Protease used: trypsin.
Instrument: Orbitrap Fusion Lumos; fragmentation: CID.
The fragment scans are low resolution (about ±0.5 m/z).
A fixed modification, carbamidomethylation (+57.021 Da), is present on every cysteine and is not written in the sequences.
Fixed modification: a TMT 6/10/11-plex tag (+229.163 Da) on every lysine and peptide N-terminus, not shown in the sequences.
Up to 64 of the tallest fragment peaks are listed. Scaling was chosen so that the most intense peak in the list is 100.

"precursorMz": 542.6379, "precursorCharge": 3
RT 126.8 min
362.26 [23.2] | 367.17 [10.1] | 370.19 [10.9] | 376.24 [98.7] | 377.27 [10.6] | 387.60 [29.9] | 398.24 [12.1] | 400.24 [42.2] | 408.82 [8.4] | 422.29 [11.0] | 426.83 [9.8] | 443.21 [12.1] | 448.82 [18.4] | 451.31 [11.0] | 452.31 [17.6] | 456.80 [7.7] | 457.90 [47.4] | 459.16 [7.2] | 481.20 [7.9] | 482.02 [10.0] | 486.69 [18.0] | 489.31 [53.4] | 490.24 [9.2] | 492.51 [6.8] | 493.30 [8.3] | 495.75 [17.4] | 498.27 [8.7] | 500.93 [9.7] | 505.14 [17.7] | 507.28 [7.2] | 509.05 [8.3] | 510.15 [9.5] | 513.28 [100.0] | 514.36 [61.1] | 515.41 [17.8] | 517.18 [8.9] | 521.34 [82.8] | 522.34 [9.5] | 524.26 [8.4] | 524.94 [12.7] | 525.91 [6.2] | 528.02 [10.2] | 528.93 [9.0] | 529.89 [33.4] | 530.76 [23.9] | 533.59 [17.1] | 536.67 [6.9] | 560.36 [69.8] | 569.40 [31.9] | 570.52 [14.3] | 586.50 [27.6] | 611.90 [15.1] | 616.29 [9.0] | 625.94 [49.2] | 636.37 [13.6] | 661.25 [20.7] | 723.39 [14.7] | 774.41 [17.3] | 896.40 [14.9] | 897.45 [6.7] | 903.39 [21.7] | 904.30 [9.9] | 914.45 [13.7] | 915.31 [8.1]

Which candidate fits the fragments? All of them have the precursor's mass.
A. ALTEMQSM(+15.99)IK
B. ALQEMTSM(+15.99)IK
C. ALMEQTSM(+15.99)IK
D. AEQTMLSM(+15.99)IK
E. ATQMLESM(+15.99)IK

Choice E, ATQMLESM(+15.99)IK.

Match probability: 0.99
What each peak is: y1 at 376.24, y2 at 489.31, y3 at 636.37, y4 at 723.39, y5^2 at 426.83, b4 at 661.25, b5 at 774.41, b5^2 at 387.60, b6 at 903.39, b6^2 at 452.31, b7^2 at 495.75, b8^2 at 569.40, b9^2 at 625.94, b3-NH3 at 513.28, b8-H2O^2 at 560.36, parent-H2O^3 at 536.67, y1 iso1 at 377.27, y2 iso1 at 490.24, b6 iso1 at 904.30